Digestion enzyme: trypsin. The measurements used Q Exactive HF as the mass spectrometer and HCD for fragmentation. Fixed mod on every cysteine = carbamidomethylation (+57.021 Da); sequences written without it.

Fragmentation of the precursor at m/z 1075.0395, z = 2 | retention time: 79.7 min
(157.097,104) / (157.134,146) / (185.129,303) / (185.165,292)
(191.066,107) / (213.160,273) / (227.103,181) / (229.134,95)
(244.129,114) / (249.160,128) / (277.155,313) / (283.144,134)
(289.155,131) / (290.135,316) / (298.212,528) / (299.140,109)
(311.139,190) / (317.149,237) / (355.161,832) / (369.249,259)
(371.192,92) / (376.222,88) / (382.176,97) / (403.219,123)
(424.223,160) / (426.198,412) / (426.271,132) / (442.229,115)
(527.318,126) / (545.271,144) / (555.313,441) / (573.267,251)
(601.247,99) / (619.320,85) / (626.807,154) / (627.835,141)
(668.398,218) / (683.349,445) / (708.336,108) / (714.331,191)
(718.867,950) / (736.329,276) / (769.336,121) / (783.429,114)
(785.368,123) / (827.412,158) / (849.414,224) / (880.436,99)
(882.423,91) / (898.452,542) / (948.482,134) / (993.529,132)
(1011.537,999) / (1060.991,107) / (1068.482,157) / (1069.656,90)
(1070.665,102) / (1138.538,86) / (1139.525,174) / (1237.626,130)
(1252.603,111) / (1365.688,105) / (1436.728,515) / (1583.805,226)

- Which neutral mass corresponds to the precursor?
  2148.064 Da. Working: subtract the proton mass 1.00728 from the m/z, then multiply by 2.

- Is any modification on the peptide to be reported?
  No, none.

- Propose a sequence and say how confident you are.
  #1 AILAGELDDLPEQAFYLVGD (0.99)

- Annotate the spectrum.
  a2+ = 157.134, b2+ = 185.129, y2+ = 191.066, y3+ = 290.135, b3+ = 298.212, internal-PEQ = 355.161, b4+ = 369.249, internal-LAGE = 371.192, internal-YLV = 376.222, internal-AFY = 382.176, y4+ = 403.219, internal-FYL = 424.223, internal-PEQA = 426.198, b5+ = 426.271, a6+ = 527.318, b6+ = 555.313, internal-PEQAF = 573.267, b7+ = 668.398, internal-PEQAFY = 736.329, b8+ = 783.429, b9-H2O+ = 880.436, b9+ = 898.452, b10-H2O+ = 993.529, b10+ = 1011.537, y10+ = 1138.538, b12+ = 1237.626, b13+ = 1365.688, b14+ = 1436.728, b15+ = 1583.805

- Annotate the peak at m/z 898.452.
  The peak at m/z 898.452 is the ion b9+, which here means the first 9 residues (AILAGELDD), charge 1+.

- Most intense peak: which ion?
  m/z 1011.537 is assigned as b10+, that is, the first 10 residues (AILAGELDDL), charge 1+.

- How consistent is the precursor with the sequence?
  The error is +0.8 ppm relative to the theoretical m/z of 1075.0386.